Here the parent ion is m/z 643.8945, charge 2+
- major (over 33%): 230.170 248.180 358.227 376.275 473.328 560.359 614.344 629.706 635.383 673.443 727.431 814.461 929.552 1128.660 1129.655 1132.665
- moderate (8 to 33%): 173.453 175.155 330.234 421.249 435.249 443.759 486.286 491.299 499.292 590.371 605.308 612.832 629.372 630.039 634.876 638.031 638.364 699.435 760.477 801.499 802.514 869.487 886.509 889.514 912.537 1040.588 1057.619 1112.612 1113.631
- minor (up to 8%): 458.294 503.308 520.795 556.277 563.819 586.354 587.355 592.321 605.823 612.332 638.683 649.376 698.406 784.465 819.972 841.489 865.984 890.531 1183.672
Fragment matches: {"y1 +K(+229.16)": 376.275, "y2 +P": 473.328, "y3 +S": 560.359, "y4 +I": 673.443, "y5 +Q": 801.499, "y6 +Q": 929.552, "b1 +(+229.16)-Q": 358.227, "b2 +Q": 486.286, "b3 +Q": 614.344, "b4 +I": 727.431, "b5 +S": 814.461, "y6-NH3": 912.537, "a1": 330.234, "a2": 458.294, "a3": 586.354, "a4": 699.435, "p-NH3++": 635.383, "tag ion": 230.170}
Sequence: (+229.16)-QQQISPK(+229.16)
How sure: 99%
Modified residues: a TMT 6/10/11-plex tag on the N-terminus and a TMT 6/10/11-plex tag on K7; Calculated mass: 1285.7760 Da; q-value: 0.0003; Precursor neutral mass: 1285.774 Da; Stretches of unproven order: none

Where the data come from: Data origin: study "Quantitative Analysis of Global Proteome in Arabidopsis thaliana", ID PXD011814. Material from Arabidopsis thaliana was analysed. Liquid nitrogen grinding, urea lysis, TCA precipitation, trypsin digestion, TMT 6-plex labelling, high pH RP-HPLC into 18 fractions, nanoLC-MS/MS on Q Exactive with EASY-nLC 1000. Recorded for this sample: material: seedling. The digestion used trypsin. Spectra were recorded on Q Exactive using HCD fragmentation.